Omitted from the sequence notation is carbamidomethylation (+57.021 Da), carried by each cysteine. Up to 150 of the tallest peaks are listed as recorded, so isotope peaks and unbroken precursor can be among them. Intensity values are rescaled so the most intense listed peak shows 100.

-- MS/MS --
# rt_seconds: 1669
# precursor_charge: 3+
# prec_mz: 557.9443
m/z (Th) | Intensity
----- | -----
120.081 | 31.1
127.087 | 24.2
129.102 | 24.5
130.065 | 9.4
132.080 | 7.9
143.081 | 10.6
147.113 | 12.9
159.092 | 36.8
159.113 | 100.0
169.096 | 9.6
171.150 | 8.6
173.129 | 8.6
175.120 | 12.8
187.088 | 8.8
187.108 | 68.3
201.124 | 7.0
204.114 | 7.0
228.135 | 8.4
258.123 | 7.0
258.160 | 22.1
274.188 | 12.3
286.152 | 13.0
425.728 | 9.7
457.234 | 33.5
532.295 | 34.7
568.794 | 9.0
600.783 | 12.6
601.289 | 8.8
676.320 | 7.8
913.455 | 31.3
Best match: SVVWATDPM(+15.99)HGNTLK
Certainty: 0.90
Modifications: oxidation on M9
Chemical formula: C73H114N20O23S
Calculated mass: 1670.8086 Da
Mass error: +1.5 ppm
Share of listed intensity explained: 58%
Bond coverage: 4 of 14
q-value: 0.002
Neutral mass: 1670.811 Da
Fragment ions: 159.11 is a2 | 187.11 is b2 | 159.09 is immonium W | 457.23 is y8(2+) | 913.46 is y8 | 129.10 is y1-18 | 147.11 is y1 | 600.78 is y11(2+) | 169.10 is b2-18 | 601.29 is y11(2+) 13C | 258.12 is int. WA

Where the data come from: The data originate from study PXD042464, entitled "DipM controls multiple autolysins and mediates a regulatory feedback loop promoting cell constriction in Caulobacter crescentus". Species of origin: Caulobacter vibrioides. Experimental condition: strain: NA1000 derivative; material: cells; extract: anti-FLAG co-immunoprecipitation after formaldehyde crosslinking. The proteins were cleaved with trypsin. Spectra were acquired by HCD fragmentation; the instrument was Q Exactive Plus.